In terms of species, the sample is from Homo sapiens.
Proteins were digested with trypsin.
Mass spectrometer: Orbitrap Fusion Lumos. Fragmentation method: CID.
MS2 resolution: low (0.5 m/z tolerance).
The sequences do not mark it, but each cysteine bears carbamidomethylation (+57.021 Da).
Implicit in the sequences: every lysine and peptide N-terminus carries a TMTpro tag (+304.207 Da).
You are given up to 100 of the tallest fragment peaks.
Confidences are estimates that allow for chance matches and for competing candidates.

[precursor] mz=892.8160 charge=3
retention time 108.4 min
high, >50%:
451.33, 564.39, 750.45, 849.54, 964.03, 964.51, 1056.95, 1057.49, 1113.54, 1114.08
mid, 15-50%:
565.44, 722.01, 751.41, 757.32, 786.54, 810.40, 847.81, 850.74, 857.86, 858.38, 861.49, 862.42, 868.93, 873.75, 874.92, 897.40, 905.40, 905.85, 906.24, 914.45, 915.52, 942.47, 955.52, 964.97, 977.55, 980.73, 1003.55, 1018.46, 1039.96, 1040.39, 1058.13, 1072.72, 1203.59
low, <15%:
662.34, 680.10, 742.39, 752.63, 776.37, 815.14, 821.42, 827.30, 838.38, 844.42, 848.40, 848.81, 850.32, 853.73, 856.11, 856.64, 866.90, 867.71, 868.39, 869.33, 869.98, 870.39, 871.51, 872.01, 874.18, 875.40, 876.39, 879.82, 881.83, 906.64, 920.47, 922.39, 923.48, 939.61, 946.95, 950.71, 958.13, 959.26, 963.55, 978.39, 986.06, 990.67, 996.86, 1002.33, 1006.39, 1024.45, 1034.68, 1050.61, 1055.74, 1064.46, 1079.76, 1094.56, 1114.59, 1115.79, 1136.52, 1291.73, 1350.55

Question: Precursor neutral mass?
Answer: The calculation (m/z − 1.00728) × 3 returns 2675.426 Da.

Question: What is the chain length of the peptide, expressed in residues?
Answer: Its length is 17 residues.

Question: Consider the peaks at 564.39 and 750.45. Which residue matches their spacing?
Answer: Peak-to-peak difference 186.06; matches tryptophan (W), residue mass 186.08.

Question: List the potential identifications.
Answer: DLESIDPEFYNSIVWIK 99%

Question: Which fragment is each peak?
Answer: {"y(1)": 451.33, "y(2)": 564.39, "y(3)": 750.45, "y(4)": 849.54, "y(15)^2": 1072.72, "b(3)": 662.34, "b(5)": 862.42, "b(6)": 977.55, "b(8)": 1203.59, "b(10)^2": 757.32, "b(12)^2": 857.86, "b(13)^2": 914.45, "b(14)^2": 964.03, "b(15)^2": 1056.95, "b(16)^2": 1113.54, "b(5)-H2O": 844.42, "b(13)-H2O^2": 905.40, "y(2) M+1": 565.44, "y(3) M+1": 751.41, "b(6) M+1": 978.39}

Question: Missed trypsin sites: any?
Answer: No.